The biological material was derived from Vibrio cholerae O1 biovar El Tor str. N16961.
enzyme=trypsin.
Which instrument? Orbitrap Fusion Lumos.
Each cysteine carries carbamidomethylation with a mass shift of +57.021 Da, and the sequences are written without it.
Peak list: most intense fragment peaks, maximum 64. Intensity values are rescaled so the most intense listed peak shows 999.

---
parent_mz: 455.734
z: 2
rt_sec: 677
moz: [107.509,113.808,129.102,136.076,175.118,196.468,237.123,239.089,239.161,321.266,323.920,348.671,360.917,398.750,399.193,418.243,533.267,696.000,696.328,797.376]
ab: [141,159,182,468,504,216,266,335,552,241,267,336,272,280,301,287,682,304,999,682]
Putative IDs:
1. LTYDKDR, firm, 99%
Formula: C39H63N11O14; Theoretical neutral mass: 909.4556 Da; Explained intensity: 57%; Bonds covered: 5 of 6; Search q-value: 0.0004; Protein's organism: Vibrio cholerae; Stretches of unproven order: K5-D6
Marked peaks: y(1) 175.118 | y(3) 418.243 | y(4) 533.267 | y(5) 696.328 | y(5)²⁺ 348.671 | y(6) 797.376 | y(6)²⁺ 399.193 | imm(Y) 136.076